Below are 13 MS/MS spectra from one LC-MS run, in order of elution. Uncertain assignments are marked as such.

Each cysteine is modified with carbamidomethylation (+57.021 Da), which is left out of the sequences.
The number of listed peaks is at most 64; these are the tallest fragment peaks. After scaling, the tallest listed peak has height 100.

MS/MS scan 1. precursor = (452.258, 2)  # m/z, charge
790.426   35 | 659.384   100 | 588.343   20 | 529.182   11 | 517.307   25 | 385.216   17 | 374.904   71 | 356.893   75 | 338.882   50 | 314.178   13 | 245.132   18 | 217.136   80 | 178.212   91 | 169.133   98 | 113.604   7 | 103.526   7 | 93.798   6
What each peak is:
ion	m/z
y5	659.384
a2	217.136
y6	790.426
y3	517.307
y4	588.343
b2	245.132
Possible identities:
1) LMAAK[GG]QK (confidence 65%)
2) LMAAKQK[GG] (confidence 35%)
Too few site-determining ions to place the modification firmly.

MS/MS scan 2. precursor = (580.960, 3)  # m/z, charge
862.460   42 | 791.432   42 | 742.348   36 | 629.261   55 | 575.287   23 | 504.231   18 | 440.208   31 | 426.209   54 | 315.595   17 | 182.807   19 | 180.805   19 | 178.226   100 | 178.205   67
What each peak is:
ion	m/z
b7	629.261
y8	862.460
y7	791.432
b8	742.348
b9^2	440.208
prec-NH3^3	575.287
b11^2	504.231
Possible identities:
1) GGAGRDDLHAGTALHHR (confidence 90%)
Monoisotopic mass: 1739.8564 Da
Bond coverage: 5 of 16

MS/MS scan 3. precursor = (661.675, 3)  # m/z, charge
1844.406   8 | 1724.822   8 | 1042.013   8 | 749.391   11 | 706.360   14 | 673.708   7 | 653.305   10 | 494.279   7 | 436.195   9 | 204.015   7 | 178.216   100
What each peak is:
ion	m/z
y6	749.391
y3	436.195
b5	494.279
Possible identities:
1) AATHIPAAGDSK[GG]SIITCR (confidence 60%)
2) anything else (confidence 40%)

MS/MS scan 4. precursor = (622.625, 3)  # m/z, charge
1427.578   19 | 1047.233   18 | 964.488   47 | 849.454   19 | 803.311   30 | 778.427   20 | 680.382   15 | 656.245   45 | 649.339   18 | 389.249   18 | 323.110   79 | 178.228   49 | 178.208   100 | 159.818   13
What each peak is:
ion	m/z
y8	964.488
b6	656.245
b7	803.311
y6	778.427
y7	849.454
y2	389.249
Possible identities:
1) HDAATCFVDAGNAFK[GG]K (confidence 85%)
2) HDAATCFVDAGNAFKK[GG] (confidence 5%)
Too few site-determining ions to place the modification firmly.
Monoisotopic mass: 1864.8526 Da
Bond coverage: 6 of 15

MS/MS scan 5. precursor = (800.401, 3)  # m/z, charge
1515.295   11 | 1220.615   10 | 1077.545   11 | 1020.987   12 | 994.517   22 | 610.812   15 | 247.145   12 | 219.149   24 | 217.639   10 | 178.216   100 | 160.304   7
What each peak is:
ion	m/z
a2	219.149
y8	994.517
y10^2	610.812
b2	247.145
y10	1220.615
Possible identities:
1) FVLK[GG]NYGENPEAYNEELKK (confidence 60%)
2) anything else (confidence 40%)

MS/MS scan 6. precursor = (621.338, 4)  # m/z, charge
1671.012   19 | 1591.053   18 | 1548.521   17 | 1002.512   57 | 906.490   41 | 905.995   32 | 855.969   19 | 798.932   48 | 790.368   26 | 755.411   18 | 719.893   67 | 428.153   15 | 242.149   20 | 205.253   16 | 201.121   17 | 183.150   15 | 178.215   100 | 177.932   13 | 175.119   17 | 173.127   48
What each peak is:
ion	m/z
y12^2	719.893
y14^2	798.932
a2	173.127
y16^2 iso1	906.490
y16^2	905.995
y13^2	755.411
y1	175.119
b2	201.121
Possible identities:
1) SLSSPTVTLSAPLEGAK[GG]DSPVRR (confidence 90%)
Monoisotopic mass: 2481.3187 Da
Bond coverage: 6 of 22

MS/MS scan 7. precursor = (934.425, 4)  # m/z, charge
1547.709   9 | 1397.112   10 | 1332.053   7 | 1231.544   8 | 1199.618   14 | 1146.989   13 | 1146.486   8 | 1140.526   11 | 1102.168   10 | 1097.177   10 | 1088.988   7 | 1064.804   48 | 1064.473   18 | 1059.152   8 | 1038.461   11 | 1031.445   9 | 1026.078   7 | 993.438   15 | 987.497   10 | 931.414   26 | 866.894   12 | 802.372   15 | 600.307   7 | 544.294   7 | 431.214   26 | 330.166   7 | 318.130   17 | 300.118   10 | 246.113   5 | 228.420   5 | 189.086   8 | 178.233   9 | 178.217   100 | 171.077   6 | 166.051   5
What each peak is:
ion	m/z
y27^3 iso1	1064.804
y16^2	931.414
b4	431.214
y27^3	1064.473
b3	318.130
y14^2	802.372
b17-NH3^2	993.438
y20^2 iso1	1146.989
y15^2	866.894
y18^2	1038.461
b3-H2O	300.118
y8	987.497
y28^3	1102.168
y26^3	1031.445
b2	189.086
y20^2	1146.486
y19^2	1088.988
int(SEL)	330.166
b5	544.294
b2-H2O	171.077
Possible identities:
1) TSELIVDGQEEK[GG]DTDVEEGSEVEDERPAWNSK (confidence 90%)
Monoisotopic mass: 3733.6715 Da
Bond coverage: 12 of 31

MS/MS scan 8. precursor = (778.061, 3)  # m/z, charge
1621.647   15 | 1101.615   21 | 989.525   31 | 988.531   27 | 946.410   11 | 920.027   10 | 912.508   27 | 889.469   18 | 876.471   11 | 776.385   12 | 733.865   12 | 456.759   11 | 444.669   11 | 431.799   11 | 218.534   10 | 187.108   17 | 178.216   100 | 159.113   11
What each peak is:
ion	m/z
y7	988.531
y8	1101.615
y6	889.469
b2	187.108
y5	776.385
a2	159.113
Possible identities:
1) SVVCSDVEQQVIVIEEEK[GG]K (confidence 85%)
2) anything else (confidence 15%)
Monoisotopic mass: 2331.1628 Da
Bond coverage: 5 of 18

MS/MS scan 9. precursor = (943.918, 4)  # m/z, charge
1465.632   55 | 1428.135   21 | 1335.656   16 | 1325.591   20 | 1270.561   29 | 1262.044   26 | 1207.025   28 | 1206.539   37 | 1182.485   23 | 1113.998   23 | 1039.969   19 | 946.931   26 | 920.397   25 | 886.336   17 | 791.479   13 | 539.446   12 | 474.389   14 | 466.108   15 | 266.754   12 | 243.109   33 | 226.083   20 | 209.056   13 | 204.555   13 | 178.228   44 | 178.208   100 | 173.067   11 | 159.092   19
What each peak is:
ion	m/z
y11	1465.632
b2	243.109
y14^2	946.931
b8	920.397
y9	1182.485
b2-NH3	226.083
y20-NH3^2	1325.591
immonium W	159.092
y15^2	1039.969
Possible identities:
1) NQSQGYNQWQQGQFWGQK[GG]PWSQHYHQGYY (confidence 60%)
2) anything else (confidence 40%)

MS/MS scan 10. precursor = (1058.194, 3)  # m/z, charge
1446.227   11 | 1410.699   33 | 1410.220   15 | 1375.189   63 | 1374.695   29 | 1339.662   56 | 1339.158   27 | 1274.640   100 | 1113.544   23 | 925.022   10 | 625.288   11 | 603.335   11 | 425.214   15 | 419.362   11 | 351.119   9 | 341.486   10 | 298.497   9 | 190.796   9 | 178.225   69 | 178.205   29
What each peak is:
ion	m/z
y22^2	1274.640
y24^2 iso1	1375.189
y23^2 iso1	1339.662
y24^2	1374.695
y23^2	1339.158
y25^2	1410.220
b6	425.214
b8	625.288
Possible identities:
1) AGGPAAAEPLLAAEK[GG]AEEPGDRPAEEWLGR (confidence 60%)
2) anything else (confidence 40%)

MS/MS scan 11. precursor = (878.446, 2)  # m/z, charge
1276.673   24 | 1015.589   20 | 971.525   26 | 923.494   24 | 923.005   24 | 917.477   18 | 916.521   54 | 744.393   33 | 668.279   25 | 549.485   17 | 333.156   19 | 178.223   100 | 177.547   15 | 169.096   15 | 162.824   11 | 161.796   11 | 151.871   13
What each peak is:
ion	m/z
y9	916.521
y12	1276.673
y10	1015.589
b3	333.156
Possible identities:
1) FGQFCTVGILINSGSR (confidence 90%)
Monoisotopic mass: 1754.8774 Da
Bond coverage: 4 of 15

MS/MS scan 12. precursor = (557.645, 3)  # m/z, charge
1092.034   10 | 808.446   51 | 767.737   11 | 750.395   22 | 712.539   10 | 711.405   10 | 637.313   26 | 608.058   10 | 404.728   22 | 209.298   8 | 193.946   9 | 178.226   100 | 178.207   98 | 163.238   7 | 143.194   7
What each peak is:
ion	m/z
y5	808.446
b5	637.313
b6	750.395
y5^2	404.728
y4	711.405
Possible identities:
1) HEAWLLLPFFK[GG]R (confidence 90%)
Monoisotopic mass: 1669.9093 Da
Bond coverage: 4 of 11

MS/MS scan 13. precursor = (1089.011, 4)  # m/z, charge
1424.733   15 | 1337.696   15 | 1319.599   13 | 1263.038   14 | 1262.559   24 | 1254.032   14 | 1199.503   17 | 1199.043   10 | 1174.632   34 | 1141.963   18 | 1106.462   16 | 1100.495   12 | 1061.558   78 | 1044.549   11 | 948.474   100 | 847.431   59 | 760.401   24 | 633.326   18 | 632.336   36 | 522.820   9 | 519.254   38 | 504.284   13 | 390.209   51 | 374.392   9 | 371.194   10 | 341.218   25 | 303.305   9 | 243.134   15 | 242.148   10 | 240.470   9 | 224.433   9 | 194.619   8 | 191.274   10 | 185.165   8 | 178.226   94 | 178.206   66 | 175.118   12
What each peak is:
ion	m/z
y8	948.474
y9	1061.558
y7	847.431
y3	390.209
y4	519.254
y5	632.336
y10	1174.632
b3	341.218
y6	760.401
b20^2	1262.559
b5	633.326
b18^2	1141.963
b17^2	1106.462
int(LE)	243.134
y11	1337.696
y12	1424.733
b20-NH3^2	1254.032
b4	504.284
y1	175.118
y9-NH3	1044.549
int(LQ)	242.148
int(QLE)	371.194
a2	185.165
Possible identities:
1) IVQYECEGDTCQEEK[GG]IDALQLEYSYLLTSQLESQR (confidence 99%)
Monoisotopic mass: 4352.0101 Da
Bond coverage: 17 of 34

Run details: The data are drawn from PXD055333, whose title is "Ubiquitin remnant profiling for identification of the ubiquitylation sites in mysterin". Species of origin: Homo sapiens. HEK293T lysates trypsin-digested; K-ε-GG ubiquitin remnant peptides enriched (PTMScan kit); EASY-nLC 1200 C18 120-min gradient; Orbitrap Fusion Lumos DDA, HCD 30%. Recorded for this sample: strain: HEK293T; material: cells; genotype: mysterin ATPase mutant (K2426A/K2775A) overexpression; extract: K-ε-GG ubiquitin remnant peptide enrichment. Proteolysis was carried out with trypsin. Peptides were fragmented with HCD and the spectra were recorded on Orbitrap Fusion Lumos.